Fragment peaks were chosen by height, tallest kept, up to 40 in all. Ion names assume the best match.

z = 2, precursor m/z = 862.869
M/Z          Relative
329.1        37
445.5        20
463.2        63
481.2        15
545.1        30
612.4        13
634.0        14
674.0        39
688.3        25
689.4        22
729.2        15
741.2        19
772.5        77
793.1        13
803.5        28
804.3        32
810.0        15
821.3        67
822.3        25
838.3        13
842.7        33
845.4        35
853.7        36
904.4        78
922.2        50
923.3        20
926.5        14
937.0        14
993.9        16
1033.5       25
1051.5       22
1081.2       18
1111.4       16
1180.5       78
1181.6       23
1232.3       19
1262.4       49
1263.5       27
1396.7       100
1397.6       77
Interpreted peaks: 329.1 y2; 463.2 b4; 545.1 y4; 674.0 y5; 688.3 b6; 821.3 y6; 822.3 y6 13C; 853.7 precursor-H2O++; 904.4 b8; 922.2 y7; 923.3 y7 13C; 1033.5 b9-H2O; 1051.5 b9; 1180.5 b10; 1181.6 b10 13C; 1262.4 y10; 1263.5 y10 13C; 1396.7 b12; 1397.6 b12 13C
Candidates:
1. ISFDPQDTFESEFY | confident, 99%
Mods: none
Elemental formula: C80H105N15O28
Monoisotopic mass: 1723.7253 Da
Share of listed intensity explained: 65%
Specificity: one end was not made by the enzyme

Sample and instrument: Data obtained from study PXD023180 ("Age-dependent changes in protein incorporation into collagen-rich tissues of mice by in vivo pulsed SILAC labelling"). The sample was sourced from Mus musculus. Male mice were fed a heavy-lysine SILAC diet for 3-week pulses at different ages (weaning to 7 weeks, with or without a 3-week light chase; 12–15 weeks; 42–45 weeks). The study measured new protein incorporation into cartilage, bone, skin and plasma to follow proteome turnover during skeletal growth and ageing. Recorded for this sample: treatment: pulsed SILAC heavy lysine diet. The sample was digested using trypsin. The fragments were produced by CID. The fragment scans are low resolution (about ±0.5 m/z).